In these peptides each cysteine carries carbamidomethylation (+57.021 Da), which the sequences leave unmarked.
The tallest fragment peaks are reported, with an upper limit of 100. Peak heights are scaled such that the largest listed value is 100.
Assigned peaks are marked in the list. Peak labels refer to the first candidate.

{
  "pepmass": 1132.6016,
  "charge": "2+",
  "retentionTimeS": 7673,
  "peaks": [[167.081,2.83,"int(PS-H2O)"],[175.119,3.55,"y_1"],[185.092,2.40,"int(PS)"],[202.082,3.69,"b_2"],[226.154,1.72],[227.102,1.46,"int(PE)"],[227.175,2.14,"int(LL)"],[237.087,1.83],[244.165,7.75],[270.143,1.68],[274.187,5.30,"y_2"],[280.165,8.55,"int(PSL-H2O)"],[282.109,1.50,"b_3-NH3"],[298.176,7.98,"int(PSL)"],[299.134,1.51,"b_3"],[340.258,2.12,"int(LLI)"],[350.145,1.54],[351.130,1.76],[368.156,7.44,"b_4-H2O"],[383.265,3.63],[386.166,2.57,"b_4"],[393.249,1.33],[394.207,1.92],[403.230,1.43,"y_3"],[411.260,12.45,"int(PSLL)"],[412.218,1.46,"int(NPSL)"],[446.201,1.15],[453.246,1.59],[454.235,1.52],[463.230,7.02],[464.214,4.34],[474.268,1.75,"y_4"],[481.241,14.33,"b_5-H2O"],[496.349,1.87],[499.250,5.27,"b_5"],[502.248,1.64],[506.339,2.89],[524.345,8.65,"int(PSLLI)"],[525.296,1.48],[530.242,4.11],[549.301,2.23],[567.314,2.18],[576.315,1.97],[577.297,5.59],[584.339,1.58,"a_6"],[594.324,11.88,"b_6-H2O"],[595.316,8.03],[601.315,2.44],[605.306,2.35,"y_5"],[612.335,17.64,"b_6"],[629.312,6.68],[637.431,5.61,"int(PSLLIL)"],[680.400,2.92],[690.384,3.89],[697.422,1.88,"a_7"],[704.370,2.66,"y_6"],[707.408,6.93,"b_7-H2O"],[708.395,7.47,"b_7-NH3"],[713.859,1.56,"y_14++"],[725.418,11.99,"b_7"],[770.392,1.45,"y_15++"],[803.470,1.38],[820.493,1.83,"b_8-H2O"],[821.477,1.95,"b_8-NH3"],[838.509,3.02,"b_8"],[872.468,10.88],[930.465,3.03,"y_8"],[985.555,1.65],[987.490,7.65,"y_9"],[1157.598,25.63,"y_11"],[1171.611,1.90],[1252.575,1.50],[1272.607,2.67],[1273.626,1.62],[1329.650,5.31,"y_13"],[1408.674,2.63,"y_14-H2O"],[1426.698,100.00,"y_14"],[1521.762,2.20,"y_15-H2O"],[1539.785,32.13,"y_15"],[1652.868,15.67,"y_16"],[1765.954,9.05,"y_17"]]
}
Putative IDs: {"SNPSLLILPGDGIGPEVMAEVR": "99%"}
Theoretical neutral mass: 2263.1882 Da; Matched intensity: 78%; Bond coverage: 17 of 21; From protein: 3-isopropylmalate dehydrogenase (leuB, Q5LWZ5); Position in protein: 2-23; Species: Ruegeria pomeroyi; Precursor neutral mass: 2263.189 Da; Stretches of unproven order: S1-N2, G10-D11, G12-I13, P15-E16

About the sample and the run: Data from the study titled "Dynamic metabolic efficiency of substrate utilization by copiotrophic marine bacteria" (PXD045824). The study covers Alteromonas macleodii and Ruegeria pomeroyi DSS-3. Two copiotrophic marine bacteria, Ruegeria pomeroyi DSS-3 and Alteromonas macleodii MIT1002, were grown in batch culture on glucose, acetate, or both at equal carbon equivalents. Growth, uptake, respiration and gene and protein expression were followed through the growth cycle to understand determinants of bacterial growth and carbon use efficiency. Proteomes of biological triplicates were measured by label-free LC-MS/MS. Experimental condition: strain: DSS-3; material: cells; medium: acetate. The protein sample was treated with trypsin for digestion. Spectra from Orbitrap Fusion.